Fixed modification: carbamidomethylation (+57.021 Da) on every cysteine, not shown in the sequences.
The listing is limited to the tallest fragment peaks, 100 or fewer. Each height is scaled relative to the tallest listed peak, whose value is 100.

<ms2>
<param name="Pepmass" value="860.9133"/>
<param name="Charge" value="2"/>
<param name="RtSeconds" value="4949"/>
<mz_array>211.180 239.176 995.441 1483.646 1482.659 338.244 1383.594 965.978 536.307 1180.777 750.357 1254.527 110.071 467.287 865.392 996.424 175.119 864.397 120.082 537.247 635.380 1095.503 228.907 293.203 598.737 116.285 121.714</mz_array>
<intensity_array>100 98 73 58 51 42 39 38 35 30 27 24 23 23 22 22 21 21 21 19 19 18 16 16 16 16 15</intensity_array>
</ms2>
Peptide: [Delta:H(2)C(2)]-LVVECVMNNVTCTR
Est. probability: 0.85
Modifications: an acetaldehyde adduct on the N-terminus | Calculated monoisotopic mass: 1719.8106 Da | Cleavages seen: 8 of 13 | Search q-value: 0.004 | Protein match: Fatty acid-binding protein 5 (FABP5, Q01469) | Residues: 116-129 | Organism: Homo sapiens | Neutral mass: 1719.812 Da | Order taken from the database: L1-V2, C5-V6, N9-V10, T11-T13
Identified fragments: 175.119 -> y1, 211.180 -> a2, 239.176 -> b2, 338.244 -> b3, 467.287 -> b4, 537.247 -> y4, 750.357 -> y6, 864.397 -> y7, 995.441 -> y8, 1254.527 -> y10, 1383.594 -> y11, 1482.659 -> y12

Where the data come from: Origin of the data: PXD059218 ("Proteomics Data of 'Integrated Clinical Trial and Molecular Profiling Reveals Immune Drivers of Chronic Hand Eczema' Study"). The sample under study is from Homo sapiens. Protease: trypsin. MS instrument: Orbitrap Exploris 480 | fragmentation: HCD.